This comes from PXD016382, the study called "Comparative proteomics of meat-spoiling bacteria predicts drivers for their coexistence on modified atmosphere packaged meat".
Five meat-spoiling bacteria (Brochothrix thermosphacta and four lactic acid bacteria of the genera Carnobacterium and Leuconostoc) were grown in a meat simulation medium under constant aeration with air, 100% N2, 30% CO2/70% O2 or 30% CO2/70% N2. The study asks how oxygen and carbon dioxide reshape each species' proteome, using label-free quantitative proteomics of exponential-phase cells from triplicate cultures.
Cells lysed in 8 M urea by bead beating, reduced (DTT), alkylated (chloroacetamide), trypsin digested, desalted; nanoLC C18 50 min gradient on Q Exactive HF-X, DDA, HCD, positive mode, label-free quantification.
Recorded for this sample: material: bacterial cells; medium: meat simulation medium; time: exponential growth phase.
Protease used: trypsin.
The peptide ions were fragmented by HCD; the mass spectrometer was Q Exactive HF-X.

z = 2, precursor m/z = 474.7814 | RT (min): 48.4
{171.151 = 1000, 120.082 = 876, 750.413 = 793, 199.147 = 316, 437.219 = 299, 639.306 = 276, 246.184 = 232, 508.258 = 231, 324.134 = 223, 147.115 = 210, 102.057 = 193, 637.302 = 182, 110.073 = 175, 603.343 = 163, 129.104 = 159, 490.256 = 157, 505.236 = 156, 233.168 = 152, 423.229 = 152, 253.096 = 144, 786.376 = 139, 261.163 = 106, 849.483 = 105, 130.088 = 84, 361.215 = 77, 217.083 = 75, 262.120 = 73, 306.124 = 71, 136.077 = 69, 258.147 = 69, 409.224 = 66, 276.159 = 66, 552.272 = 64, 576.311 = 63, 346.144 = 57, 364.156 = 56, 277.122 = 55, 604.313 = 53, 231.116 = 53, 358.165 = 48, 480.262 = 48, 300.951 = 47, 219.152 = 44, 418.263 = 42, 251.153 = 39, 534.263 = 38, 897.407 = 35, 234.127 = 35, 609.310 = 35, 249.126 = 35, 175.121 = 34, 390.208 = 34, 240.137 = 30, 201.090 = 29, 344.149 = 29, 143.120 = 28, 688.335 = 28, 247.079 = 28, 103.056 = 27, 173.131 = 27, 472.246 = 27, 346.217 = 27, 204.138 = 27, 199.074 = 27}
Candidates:
1. VVFLEDVK [0.99]
Modifications: none
Molecular formula: C45H73N9O13
Precursor error: +16.3 ppm
Intensity explained: 59%
Precursor neutral mass: 947.548 Da
Residues whose order the peaks leave open: none
Annotated peaks: 102.057 = imm(E), 120.082 = imm(F), 129.104 = y1-18, 130.088 = y1-17, 147.115 = y1, 171.151 = a2, 199.147 = b2, 233.168 = FL-28 internal, 246.184 = y2, 261.163 = FL internal, 344.149 = EDV internal, 346.217 = b3, 358.165 = LED internal, 361.215 = y3, 390.208 = FLE internal, 472.246 = y4-18, 490.256 = y4, 505.236 = FLED internal, 603.343 = y5, 750.413 = y6, 849.483 = y7
Likely also present: HDALAEFSEFEK, charge 3, m/z 474.90; its peaks: 253.096 = b2, 276.159 = y2, 324.134 = b3, 423.229 = y3, 437.219 = b4, 508.258 = b5, 552.272 = y4, 637.302 = b6, 639.306 = y5, 786.376 = y6